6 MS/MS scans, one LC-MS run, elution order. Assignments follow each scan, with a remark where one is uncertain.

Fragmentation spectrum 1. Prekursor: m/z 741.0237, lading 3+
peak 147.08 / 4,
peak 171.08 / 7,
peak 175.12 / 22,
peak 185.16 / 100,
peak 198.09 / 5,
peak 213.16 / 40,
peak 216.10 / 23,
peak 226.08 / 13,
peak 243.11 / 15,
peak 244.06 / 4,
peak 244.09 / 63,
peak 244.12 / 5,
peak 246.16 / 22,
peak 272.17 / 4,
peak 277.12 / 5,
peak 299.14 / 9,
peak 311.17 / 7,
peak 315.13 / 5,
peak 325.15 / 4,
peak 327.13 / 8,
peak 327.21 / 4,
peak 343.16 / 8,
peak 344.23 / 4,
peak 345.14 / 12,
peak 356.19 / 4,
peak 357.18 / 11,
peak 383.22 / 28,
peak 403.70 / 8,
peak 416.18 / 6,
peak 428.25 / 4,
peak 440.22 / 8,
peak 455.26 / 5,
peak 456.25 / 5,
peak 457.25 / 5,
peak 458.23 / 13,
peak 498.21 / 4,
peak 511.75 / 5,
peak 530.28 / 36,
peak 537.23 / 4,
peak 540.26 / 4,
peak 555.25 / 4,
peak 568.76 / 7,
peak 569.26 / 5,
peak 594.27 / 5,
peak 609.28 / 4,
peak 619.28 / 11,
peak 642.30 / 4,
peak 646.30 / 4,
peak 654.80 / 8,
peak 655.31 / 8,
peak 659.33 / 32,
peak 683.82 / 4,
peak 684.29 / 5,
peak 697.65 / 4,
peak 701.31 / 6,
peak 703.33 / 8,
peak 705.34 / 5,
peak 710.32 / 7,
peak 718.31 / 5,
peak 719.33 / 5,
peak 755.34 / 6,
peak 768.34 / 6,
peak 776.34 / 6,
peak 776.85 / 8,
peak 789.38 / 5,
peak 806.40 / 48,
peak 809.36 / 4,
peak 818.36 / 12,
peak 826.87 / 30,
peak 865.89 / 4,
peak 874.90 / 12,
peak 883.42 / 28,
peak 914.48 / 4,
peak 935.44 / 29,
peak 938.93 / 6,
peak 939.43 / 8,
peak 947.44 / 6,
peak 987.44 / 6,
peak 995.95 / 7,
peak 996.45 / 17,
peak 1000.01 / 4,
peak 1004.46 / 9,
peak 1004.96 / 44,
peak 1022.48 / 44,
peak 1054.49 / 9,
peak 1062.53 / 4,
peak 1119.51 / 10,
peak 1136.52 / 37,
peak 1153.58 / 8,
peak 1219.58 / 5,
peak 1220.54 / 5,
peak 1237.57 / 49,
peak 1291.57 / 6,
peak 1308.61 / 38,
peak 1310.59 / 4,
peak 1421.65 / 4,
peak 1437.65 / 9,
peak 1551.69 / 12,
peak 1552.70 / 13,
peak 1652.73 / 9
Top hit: IVN(+0.98)QLTNEATNSEFEFHAR (prob. 80%) or IVNQ(+0.98)LTNEATNSEFEFHAR (prob. 15%)
These differ only in where the modification sits.
Peaks accounted for (best match):
y1: 175.12
a2: 185.16
b2: 213.16
int. TN: 216.10
int. N(+0.98)Q: 244.09
y2: 246.16
int. EF: 277.12
int. NEA: 315.13
int. TNE-H2O: 327.13
int. VN(+0.98)Q: 343.16
int. TNE: 345.14
int. N(+0.98)QL: 357.18
y3: 383.22
y6(2+): 403.70
int. TNEA: 416.18
a4: 428.25
b4: 456.25
int. N(+0.98)QLT: 458.23
y8(2+): 511.75
y4: 530.28
y9(2+): 568.76
y10(2+): 619.28
y5-NH3: 642.30
y11(2+): 654.80
y11(2+) 13C: 655.31
y5: 659.33
y18(3+): 703.33
y12-H2O(2+): 710.32
y12(2+): 719.33
y13(2+): 776.34
y13(2+) 13C: 776.85
y6-NH3: 789.38
y6: 806.40
y14-NH3(2+): 818.36
y14(2+): 826.87
y15-NH3(2+): 874.90
y15(2+): 883.42
y7: 935.44
y16-NH3(2+): 938.93
y16-NH3(2+) 13C: 939.43
y16(2+): 947.44
y17-H2O(2+): 995.95
y17-NH3(2+): 996.45
y8-H2O: 1004.46
y17(2+): 1004.96
y8: 1022.48
y18(2+): 1054.49
y9-NH3: 1119.51
y9: 1136.52
y10-NH3: 1220.54
y10: 1237.57
y11-NH3: 1291.57
y11: 1308.61
y12: 1437.65
y13: 1551.69
y13 13C: 1552.70
y14: 1652.73

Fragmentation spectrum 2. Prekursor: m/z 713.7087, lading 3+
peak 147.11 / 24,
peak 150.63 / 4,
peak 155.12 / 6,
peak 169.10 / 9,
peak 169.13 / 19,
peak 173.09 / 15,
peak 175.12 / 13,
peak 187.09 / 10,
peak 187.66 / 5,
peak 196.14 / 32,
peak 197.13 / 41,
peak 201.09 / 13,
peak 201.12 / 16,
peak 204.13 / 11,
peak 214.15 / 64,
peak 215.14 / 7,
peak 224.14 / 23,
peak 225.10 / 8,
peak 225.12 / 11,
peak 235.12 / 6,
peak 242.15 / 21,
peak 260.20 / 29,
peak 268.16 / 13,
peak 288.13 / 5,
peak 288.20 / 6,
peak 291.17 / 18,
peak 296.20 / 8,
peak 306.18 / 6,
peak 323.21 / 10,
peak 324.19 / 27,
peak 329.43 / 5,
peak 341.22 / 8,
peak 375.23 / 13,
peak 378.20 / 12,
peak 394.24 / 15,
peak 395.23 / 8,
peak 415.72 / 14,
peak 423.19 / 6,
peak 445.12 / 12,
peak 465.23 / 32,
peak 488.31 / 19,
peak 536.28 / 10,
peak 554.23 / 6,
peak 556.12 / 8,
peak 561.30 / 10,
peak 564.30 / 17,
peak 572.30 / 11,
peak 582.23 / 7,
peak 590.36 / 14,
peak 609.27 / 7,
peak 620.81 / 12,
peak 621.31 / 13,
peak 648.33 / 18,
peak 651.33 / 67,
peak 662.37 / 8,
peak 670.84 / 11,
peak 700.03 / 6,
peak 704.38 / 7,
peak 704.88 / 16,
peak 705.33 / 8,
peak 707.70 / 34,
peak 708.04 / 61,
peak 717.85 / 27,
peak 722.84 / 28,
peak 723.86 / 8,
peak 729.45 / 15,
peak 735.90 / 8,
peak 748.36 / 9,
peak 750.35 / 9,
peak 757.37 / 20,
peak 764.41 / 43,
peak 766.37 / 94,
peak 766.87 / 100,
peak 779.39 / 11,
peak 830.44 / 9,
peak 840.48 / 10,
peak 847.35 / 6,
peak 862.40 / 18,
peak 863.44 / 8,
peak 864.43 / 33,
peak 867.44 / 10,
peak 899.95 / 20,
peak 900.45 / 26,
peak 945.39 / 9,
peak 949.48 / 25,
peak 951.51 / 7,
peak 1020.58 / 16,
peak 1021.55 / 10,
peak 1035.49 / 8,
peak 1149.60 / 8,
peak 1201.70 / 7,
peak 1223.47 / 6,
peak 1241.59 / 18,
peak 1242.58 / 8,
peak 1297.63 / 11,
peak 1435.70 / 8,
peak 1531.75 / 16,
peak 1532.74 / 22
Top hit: QIVAPVPHD(-18.01)SYSVLSVSSSGK (prob. 45%) or QIVAPVPHDSYS(-18.01)VLSVSSSGK (prob. 20%) or QIVAPVPHDS(-18.01)YSVLSVSSSGK (prob. 20%)
These differ only in where the modification sits.
Peaks accounted for (best match):
y1: 147.11
int. AP: 169.10
int. PV-CO: 169.13
int. PV: 197.13
int. LS: 201.12
y2: 204.13
a2: 214.15
b2-H2O: 224.14
b2-NH3: 225.12
int. PH: 235.12
b2: 242.15
int. VAP: 268.16
y3: 291.17
b3-H2O: 323.21
b3-NH3: 324.19
b3: 341.22
y4: 378.20
b4-H2O: 394.24
b4-NH3: 395.23
y5: 465.23
y6: 564.30
int. PHD(-18.01)SY: 582.23
b6-H2O: 590.36
y7: 651.33
prec-H2O(3+): 707.70
prec-NH3(3+): 708.04
y14(2+): 717.85
y15-H2O(2+): 757.37
y8: 764.41
y15(2+): 766.37
y15(2+) 13C: 766.87
y17(2+): 864.43
y18(2+): 899.95
y18(2+) 13C: 900.45
y19(2+): 949.48
y13: 1297.63
y15: 1531.75

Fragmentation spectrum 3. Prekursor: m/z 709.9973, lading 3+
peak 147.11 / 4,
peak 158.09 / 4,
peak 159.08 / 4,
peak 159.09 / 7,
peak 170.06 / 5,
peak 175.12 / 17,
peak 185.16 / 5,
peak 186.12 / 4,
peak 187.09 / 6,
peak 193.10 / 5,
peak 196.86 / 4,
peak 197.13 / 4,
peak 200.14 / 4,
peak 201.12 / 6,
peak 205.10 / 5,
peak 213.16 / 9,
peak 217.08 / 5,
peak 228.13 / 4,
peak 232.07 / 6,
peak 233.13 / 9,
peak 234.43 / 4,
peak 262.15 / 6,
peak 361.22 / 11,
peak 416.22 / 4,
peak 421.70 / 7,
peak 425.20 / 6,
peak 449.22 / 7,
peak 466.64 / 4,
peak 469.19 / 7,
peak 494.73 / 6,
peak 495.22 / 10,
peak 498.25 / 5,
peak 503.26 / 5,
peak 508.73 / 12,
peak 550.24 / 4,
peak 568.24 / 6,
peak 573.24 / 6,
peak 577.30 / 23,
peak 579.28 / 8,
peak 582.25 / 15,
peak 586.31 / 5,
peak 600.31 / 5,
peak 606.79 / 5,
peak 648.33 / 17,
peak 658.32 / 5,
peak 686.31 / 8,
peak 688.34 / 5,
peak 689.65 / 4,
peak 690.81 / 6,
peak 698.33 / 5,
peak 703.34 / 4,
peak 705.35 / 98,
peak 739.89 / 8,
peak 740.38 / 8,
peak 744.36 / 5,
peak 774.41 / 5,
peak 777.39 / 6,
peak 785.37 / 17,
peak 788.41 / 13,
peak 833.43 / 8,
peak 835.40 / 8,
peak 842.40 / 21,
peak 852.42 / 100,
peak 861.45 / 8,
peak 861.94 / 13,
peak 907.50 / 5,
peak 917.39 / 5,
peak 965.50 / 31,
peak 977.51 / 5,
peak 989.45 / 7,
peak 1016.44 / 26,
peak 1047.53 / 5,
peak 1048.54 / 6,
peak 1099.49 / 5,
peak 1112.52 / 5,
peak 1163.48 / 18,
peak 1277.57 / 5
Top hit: none found

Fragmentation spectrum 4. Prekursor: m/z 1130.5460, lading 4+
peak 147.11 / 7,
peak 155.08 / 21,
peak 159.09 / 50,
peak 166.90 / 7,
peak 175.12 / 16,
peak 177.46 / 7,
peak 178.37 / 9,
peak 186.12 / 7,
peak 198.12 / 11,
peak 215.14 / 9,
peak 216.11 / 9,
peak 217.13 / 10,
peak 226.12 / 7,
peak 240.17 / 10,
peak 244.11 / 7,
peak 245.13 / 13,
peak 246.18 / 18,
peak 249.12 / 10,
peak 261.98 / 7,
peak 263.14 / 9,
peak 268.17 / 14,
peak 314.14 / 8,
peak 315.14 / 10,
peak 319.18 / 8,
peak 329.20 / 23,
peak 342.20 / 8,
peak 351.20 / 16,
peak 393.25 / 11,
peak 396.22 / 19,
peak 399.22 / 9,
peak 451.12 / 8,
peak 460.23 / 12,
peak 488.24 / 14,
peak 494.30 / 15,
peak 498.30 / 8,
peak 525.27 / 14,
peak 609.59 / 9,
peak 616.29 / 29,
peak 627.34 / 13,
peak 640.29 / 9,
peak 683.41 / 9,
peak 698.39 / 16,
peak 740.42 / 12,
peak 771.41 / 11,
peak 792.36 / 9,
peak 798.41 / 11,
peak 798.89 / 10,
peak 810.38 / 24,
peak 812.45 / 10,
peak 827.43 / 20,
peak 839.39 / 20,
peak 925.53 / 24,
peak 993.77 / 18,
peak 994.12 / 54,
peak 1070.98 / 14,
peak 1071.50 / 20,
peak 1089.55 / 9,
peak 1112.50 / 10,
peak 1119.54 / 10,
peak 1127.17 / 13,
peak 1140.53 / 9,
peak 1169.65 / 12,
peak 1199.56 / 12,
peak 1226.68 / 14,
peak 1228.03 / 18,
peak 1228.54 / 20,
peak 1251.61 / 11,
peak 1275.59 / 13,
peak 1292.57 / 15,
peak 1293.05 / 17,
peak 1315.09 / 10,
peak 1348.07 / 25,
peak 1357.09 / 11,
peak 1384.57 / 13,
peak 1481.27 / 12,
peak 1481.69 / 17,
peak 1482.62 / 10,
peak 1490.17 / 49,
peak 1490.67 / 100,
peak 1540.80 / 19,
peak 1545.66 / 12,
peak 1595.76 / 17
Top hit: GKPTSLVELPFGWQPGIQEGAADWDEDWD(-18.01)KLEDEGFTFVK (prob. 25%) or GKPTSLVELPFGWQPGIQEGAADWD(-18.01)EDWDKLEDEGFTFVK (prob. 5%) or GKPTSLVELPFGWQPGIQEGAADWDED(-18.01)WDKLEDEGFTFVK (prob. 5%)
These differ only in where the modification sits.
Peaks accounted for (best match):
y1: 147.11
imm(W): 159.09
b2: 186.12
y2: 246.18
int. PGI: 268.17
int. LVE: 342.20
y3: 393.25
int. QPGI: 396.22
int. PTSL: 399.22
y4: 494.30
int. PFGWQ: 616.29
int. PTSLVE: 627.34
b7: 683.41
y6: 698.39
b8: 812.45
y7: 827.43
b9: 925.53
y26(3+): 993.77
y17(2+): 1070.98
y9: 1071.50
b11: 1169.65
b12: 1226.68
y21(2+): 1228.03
y22(2+): 1292.57
y23-NH3(2+): 1348.07
y26(2+): 1490.17
y26(2+) 13C: 1490.67
b14: 1540.80
y27-NH3(2+): 1545.66
y13: 1595.76

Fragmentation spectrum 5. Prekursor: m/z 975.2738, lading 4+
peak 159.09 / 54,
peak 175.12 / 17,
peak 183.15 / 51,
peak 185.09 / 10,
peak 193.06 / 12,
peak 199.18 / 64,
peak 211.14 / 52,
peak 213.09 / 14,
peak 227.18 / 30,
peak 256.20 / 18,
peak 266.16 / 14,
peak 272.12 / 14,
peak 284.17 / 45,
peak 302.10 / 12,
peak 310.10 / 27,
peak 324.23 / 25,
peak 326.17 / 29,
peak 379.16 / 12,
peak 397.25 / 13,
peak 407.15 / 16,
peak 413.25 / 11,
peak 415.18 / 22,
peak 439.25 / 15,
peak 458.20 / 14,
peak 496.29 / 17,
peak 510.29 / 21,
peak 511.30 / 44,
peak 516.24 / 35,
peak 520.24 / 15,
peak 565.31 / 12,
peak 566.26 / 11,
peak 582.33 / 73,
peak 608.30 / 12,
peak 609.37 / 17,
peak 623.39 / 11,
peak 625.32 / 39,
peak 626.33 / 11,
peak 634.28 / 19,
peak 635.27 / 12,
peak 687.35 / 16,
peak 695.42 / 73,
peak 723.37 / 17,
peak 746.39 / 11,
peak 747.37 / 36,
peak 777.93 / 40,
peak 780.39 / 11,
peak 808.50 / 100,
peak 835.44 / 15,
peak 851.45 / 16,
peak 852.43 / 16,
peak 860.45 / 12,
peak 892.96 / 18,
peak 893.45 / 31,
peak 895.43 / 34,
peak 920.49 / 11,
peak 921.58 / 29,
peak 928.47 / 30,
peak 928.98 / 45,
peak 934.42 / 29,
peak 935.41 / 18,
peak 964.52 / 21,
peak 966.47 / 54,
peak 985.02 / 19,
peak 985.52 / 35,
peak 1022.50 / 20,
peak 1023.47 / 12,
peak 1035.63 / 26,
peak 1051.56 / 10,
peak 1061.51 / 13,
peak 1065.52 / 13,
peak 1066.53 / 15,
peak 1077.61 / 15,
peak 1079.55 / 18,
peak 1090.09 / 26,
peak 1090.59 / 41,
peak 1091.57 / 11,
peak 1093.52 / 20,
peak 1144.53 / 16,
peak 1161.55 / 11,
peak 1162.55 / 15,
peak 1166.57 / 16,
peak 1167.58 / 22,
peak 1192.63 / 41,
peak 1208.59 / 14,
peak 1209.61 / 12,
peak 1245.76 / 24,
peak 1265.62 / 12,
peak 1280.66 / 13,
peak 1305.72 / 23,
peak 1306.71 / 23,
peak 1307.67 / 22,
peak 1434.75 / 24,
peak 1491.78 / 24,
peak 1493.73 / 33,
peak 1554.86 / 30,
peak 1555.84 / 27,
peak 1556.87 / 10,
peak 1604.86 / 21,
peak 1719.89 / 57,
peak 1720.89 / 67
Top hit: LIWTIAEHIDLEGLDPLLADDPD(-18.01)DPLNIIIANIHK (prob. 45%) or LIWTIAEHIDLEGLDPLLADDPDD(-18.01)PLNIIIANIHK (prob. 45%)
These differ only in where the modification sits.
Peaks accounted for (best match):
imm(W): 159.09
int. PL-CO: 183.15
int. DP-CO: 185.09
a2: 199.18
int. PL: 211.14
int. DP: 213.09
b2: 227.18
y2-H2O: 266.16
y2: 284.17
int. ADD: 302.10
int. DPD(-18.01): 310.10
int. PLL: 324.23
int. LDP: 326.17
y3: 397.25
int. PD(-18.01)DP: 407.15
b3: 413.25
int. DLEG: 415.18
int. LDPL: 439.25
b4-H2O: 496.29
y4: 511.30
int. PD(-18.01)DPL: 520.24
y5-NH3: 565.31
y5: 582.33
b5-H2O: 609.37
y11(2+): 623.39
int. PLLADD: 625.32
int. PD(-18.01)DPLN: 634.28
y6: 695.42
b13(2+): 746.39
y14(2+): 777.93
y7: 808.50
y15(2+): 835.44
b15-H2O(2+): 851.45
b15(2+): 860.45
y16(2+): 892.96
y8: 921.58
y17(2+): 928.47
y17(2+) 13C: 928.98
b8: 964.52
y18(2+): 985.02
y18(2+) 13C: 985.52
y9: 1035.63
b9: 1077.61
y20(2+): 1090.09
y20(2+) 13C: 1090.59
b10: 1192.63
y11: 1245.76
b11: 1305.72
b11 13C: 1306.71
b12: 1434.75
b13: 1491.78
y14: 1554.86
b14: 1604.86
b15: 1719.89
b15 13C: 1720.89

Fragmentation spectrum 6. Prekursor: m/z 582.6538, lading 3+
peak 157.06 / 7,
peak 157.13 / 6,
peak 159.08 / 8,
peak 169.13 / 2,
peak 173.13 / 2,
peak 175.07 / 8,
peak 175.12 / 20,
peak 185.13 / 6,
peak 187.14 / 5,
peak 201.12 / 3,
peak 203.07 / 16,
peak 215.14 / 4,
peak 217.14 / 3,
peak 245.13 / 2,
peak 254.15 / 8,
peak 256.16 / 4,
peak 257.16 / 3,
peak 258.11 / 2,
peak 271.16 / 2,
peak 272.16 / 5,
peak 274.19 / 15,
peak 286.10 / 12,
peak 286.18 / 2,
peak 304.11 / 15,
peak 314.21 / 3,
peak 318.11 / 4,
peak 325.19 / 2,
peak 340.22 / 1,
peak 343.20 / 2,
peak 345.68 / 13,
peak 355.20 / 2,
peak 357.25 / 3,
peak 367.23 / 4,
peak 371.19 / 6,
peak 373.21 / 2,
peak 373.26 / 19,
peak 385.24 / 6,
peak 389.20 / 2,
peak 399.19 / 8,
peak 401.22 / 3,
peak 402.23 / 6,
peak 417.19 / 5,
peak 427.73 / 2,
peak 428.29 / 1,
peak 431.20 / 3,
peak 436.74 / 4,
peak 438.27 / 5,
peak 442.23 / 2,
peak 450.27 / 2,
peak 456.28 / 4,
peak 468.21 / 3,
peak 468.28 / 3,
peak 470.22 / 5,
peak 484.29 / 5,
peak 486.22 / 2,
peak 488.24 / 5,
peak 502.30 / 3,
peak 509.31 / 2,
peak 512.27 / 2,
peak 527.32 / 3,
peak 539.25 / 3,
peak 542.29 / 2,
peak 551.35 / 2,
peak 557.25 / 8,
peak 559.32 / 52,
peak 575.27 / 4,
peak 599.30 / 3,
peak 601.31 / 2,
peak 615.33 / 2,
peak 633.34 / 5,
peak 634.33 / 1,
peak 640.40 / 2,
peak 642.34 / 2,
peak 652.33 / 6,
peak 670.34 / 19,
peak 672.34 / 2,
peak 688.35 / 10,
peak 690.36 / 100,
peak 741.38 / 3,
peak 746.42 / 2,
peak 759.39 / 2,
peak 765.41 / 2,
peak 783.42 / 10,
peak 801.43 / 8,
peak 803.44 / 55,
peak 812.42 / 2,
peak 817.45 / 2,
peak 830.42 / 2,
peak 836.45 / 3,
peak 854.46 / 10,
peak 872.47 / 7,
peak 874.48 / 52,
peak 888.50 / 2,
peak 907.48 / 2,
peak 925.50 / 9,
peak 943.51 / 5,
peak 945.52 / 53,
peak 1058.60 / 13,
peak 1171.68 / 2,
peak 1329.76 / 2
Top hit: SDTIASLLAALME(+57.02)VVR (prob. 55%) or SDTIASLLAALM(+57.02)EVVR (prob. 15%)
These differ only in where the modification sits.
Peaks accounted for (best match):
int. IA-CO: 157.13
int. AS: 159.08
int. SL-CO: 173.13
a2: 175.07
y1: 175.12
int. IA: 185.13
int. TI-CO: 187.14
int. SL: 201.12
b2: 203.07
int. TI: 215.14
int. LM-CO: 217.14
int. LM: 245.13
int. IAS-H2O: 254.15
int. LAA: 256.16
y2-NH3: 257.16
y4-H2O(2+): 271.16
int. IAS: 272.16
y2: 274.19
b3-H2O: 286.10
int. TIA: 286.18
b3: 304.11
int. SLL: 314.21
int. ME(+57.02): 318.11
y5(2+): 345.68
int. TIAS: 373.21
y3: 373.26
int. IASL: 385.24
b4-H2O: 399.19
y6(2+): 402.23
int. LME(+57.02): 431.20
b5-H2O: 470.22
b5: 488.24
y4-NH3: 542.29
b6-H2O: 557.25
y4: 559.32
b6: 575.27
b7-H2O: 670.34
b7: 688.35
y5: 690.36
b8-H2O: 783.42
b8: 801.43
y6: 803.44
b9-H2O: 854.46
b9: 872.47
y7: 874.48
b10-H2O: 925.50
b10: 943.51
y8: 945.52
y9: 1058.60
y10: 1171.68
y12: 1329.76

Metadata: Organism(s): Arabidopsis thaliana. Purified TPLATE complex crosslinked with DSSO in solution, reduced, alkylated, Trypsin/LysC digested; nanoLC on 50 cm μPAC C18 column, Orbitrap Fusion Lumos data-dependent acquisition with stepped HCD. Protease for the digest: trypsin.